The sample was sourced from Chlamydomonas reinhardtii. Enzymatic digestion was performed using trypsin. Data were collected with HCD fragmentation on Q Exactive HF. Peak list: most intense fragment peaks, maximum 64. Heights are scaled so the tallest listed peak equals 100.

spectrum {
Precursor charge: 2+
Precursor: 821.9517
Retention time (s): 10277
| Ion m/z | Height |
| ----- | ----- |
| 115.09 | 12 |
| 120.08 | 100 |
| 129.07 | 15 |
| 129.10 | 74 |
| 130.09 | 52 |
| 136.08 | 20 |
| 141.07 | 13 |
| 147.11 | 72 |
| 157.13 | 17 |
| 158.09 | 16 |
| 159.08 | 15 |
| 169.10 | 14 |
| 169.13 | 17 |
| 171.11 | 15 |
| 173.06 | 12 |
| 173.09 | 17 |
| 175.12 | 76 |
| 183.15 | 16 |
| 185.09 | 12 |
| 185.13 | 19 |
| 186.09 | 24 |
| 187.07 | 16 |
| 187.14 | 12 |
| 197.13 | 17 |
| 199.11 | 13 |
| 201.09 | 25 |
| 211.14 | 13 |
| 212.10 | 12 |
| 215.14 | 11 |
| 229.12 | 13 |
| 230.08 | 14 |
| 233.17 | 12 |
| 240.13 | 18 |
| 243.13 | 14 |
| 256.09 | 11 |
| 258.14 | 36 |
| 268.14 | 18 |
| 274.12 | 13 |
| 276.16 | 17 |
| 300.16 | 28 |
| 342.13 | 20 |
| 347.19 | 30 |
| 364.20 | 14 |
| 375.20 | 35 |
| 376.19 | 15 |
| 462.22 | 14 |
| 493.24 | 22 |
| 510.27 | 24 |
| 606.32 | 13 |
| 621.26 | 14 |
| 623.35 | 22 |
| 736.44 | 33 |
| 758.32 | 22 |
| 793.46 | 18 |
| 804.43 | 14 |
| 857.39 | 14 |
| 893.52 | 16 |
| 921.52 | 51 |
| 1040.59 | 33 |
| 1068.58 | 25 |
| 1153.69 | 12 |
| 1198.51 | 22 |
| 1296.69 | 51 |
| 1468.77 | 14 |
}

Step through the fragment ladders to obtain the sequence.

The precursor is at m/z 821.9517, its charge is 2+, and its neutral mass is 1641.889 Da.

For the y series, read from the C-terminus and start from water plus a proton (19.018):
y1 147.11: +128.09 = K
y2 276.16: +129.05 = E
y3 347.19: +71.03 = A
y4 462.22: +115.03 = D
Remaining mass between the last y ion and MH+: 1180.68 = a gap of unknown composition

b ladder as read from the N-terminus, with a proton (1.007) as the base:
b? 268.14: +267.13 = a gap of unknown composition
b? 510.27: +242.13 = a mass that would fit E + L/I, or K + N
b? 623.35: +113.08 = L/I
b? 736.44: +113.09 = L/I
b? 793.46: +57.02 = G
b? 921.52: +128.06 = Q
b? 1068.58: +147.06 = F
b? 1296.69: +228.11 = a mass that would fit D + L/I, or E + V, or M + P
Remaining mass between the last b ion and MH+ - H2O: 328.20 = a gap of unknown composition

Given the precursor mass, the b ion at 1068.58 and the y ion at 462.22 break bonds that are 113.10 apart: L/I

From these steps alone: [267.13 Da][242.13 Da]LLGQFLDAEK. Any L could be I.

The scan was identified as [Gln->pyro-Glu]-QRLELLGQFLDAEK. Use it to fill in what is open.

Gap 267.13 -> [Gln->pyro-Glu]-QR (267.133)
Gap 242.13 -> LE (242.127)
Calculated mass 1641.873 Da; observed 1641.889 Da.

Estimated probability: 99%
Annotation: [(120.08, "F immonium"), (129.10, "y(1)-H2O"), (130.09, "y(1)-NH3"), (147.11, "y(1)"), (158.09, "int GQ-CO"), (159.08, "int DA-CO"), (171.11, "int LG"), (173.09, "int AE-CO"), (186.09, "int GQ"), (187.07, "int DA"), (201.09, "int AE"), (215.14, "int LE-CO"), (229.12, "int LD"), (243.13, "int LE"), (258.14, "y(2)-H2O"), (268.14, "b(2)"), (276.16, "y(2)"), (300.16, "int LDA"), (347.19, "y(3)"), (364.20, "b(3)-NH3"), (376.19, "int FLD"), (462.22, "y(4)"), (493.24, "b(4)-NH3"), (510.27, "b(4)"), (606.32, "b(5)-NH3"), (623.35, "b(5)"), (736.44, "b(6)"), (793.46, "b(7)"), (893.52, "a(8)"), (921.52, "b(8)"), (1040.59, "a(9)"), (1068.58, "b(9)"), (1296.69, "b(11)")]